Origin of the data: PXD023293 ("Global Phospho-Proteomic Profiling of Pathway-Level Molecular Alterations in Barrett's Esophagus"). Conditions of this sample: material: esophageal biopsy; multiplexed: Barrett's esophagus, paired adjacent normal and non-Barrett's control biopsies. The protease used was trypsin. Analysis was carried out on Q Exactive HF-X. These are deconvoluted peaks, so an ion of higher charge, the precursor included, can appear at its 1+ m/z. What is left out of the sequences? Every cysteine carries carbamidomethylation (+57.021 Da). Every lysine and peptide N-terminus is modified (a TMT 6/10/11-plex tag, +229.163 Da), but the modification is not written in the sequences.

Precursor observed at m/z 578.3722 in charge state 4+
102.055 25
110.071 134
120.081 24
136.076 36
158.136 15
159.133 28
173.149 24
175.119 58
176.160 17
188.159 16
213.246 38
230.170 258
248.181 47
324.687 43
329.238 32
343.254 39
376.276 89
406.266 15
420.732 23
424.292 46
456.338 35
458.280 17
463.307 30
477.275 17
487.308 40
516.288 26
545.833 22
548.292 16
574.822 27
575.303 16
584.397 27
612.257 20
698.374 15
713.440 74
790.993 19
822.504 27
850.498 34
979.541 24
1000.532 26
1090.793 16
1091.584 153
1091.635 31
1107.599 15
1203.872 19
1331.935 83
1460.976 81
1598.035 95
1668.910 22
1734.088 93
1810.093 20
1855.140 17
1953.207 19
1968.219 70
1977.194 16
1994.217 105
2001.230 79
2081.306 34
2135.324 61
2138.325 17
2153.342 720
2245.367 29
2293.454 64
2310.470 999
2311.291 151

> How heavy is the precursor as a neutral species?
From (m/z − 1.00728) × 4 we get 2309.460 Da.

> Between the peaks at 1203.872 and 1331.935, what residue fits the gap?
A difference of 128.063 is observed; it matches glutamine (Q), residue mass 128.059.

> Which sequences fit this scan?
  ILQEHEQIKKK (99%)

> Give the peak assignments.
376.276: y(1), 1090.793: y(3), 1203.872: y(4), 1331.935: y(5), 1460.976: y(6), 1598.035: y(7), 1855.140: y(9), 1968.219: y(10), 343.254: b(1), 456.338: b(2), 584.397: b(3), 713.440: b(4), 850.498: b(5), 979.541: b(6), 1107.599: b(7), 822.504: a(5), 2310.470: parent, 102.055: imm E, 110.071: imm H, 230.170: intact tag

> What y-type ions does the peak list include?
y1, y3, y4, y5, y6, y7, y9 and y10.

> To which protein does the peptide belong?
Eukaryotic translation initiation factor 3 subunit A (EIF3A, Q14152), residues 624 to 634.

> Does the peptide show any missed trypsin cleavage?
2, C-terminal to K9 and K10.

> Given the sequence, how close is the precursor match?
Calc. m/z 578.3724, error -0.4 ppm.